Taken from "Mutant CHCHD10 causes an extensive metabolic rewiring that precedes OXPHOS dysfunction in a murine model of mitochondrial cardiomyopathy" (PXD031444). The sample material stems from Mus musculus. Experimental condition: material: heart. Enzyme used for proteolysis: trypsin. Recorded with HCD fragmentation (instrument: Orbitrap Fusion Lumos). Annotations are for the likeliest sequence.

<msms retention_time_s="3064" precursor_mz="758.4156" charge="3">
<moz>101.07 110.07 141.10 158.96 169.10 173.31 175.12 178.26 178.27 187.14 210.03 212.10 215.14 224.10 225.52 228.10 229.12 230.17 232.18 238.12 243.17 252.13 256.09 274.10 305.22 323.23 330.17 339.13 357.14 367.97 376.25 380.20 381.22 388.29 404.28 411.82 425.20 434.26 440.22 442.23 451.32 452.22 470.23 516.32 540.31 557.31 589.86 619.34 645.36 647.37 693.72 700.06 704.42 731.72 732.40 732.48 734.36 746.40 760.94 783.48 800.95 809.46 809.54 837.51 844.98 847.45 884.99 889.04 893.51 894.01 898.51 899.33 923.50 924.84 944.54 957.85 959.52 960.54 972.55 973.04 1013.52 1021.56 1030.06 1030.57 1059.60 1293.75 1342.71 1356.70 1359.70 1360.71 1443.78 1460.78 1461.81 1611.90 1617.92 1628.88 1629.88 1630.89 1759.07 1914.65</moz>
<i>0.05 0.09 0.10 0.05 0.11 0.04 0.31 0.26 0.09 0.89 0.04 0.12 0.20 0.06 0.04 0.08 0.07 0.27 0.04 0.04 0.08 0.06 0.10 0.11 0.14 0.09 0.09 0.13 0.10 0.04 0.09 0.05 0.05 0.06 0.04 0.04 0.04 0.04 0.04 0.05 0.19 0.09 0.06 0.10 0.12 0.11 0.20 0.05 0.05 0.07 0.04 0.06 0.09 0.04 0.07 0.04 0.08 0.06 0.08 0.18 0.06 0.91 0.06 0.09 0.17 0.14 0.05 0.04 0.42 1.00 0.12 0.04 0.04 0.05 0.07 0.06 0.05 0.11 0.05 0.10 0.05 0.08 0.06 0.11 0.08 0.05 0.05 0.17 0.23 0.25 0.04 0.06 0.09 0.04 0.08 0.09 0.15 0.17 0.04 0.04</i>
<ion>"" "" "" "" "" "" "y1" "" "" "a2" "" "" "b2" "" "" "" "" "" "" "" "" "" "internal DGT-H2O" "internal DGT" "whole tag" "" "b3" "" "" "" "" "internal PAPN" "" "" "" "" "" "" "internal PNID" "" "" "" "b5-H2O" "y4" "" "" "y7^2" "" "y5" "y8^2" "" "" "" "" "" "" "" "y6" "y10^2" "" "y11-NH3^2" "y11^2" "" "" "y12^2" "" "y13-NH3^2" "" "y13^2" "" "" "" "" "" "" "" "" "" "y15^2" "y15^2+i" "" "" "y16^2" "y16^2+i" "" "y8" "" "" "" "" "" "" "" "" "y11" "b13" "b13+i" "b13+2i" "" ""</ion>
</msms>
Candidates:
#1 TLDGTPAPNIDK[TMTpro]TELVER, near certain, 99%
Modifications: a TMTpro tag on K12
Monoisotopic mass: 2272.2235 Da
Mass error: +0.6 ppm
Source protein: Aminopeptidase N (Anpep, P97449)
Precursor neutral mass: 2272.225 Da
Stretches of unproven order: T1-L2, G4-T5, N9-I10, L15-E17